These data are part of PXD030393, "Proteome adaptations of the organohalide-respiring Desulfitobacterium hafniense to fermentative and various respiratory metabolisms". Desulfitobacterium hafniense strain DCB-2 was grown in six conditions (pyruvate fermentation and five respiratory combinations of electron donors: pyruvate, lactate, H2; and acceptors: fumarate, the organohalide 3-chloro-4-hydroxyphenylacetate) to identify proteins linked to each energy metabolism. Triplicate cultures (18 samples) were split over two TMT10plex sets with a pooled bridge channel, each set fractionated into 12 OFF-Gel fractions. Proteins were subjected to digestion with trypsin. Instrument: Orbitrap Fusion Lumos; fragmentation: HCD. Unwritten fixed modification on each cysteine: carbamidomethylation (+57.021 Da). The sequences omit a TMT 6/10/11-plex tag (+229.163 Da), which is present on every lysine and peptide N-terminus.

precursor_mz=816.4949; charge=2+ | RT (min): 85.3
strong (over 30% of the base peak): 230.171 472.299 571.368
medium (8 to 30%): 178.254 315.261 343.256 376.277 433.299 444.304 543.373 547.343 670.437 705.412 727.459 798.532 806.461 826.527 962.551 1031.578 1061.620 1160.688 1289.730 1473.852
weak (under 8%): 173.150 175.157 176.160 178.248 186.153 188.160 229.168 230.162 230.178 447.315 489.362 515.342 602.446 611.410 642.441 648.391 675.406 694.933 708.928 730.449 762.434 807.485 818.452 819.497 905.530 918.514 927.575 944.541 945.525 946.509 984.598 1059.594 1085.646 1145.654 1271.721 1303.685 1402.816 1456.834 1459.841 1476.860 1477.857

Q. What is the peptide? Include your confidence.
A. LEVVGVTGTNGK
Match probability: 0.99

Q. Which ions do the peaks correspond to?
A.
  230.171 whole tag
  315.261 a1
  343.256 b1
  376.277 y1
  433.299 y2
  444.304 a2
  472.299 b2
  543.373 a3
  547.343 y3
  571.368 b3
  642.441 a4
  648.391 y4
  670.437 b4
  705.412 y5
  727.459 b5
  798.532 a6
  806.461 y6
  807.485 precursor-H2O(2+)
  826.527 b6
  905.530 y7
  927.575 b7
  944.541 y8-H2O
  945.525 y8-NH3
  962.551 y8
  984.598 b8
  1061.620 y9
  1085.646 b9
  1160.688 y10
  1271.721 y11-H2O
  1289.730 y11

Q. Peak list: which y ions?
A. y1, y2, y3, y4, y5, y6, y7, y8, y9, y10 and y11.

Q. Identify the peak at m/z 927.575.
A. At m/z 927.575: b7, corresponding to the first 7 residues (LEVVGVT), charge 1+.

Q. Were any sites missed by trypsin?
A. Missed sites: 0.